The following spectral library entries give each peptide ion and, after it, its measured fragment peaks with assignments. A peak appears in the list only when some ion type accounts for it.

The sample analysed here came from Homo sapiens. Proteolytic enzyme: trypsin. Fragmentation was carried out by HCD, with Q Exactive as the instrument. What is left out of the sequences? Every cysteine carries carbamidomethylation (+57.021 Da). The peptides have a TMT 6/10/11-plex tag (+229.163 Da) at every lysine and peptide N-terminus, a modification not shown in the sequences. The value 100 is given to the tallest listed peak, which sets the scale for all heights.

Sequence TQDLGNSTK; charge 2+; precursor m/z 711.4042
	230.170 = 100 whole tag
	303.223 = 5 a1
	331.218 = 26 b1
	376.275 = 33 y1
	459.277 = 8 b2
	564.356 = 25 y3
	574.304 = 87 b3
	687.387 = 10 b4
	702.396 = 11 precursor-18^2
	735.419 = 41 y5
	744.409 = 8 b5
	848.501 = 42 y6
	858.455 = 19 b6
	963.530 = 10 y7
How sure: confident, 99%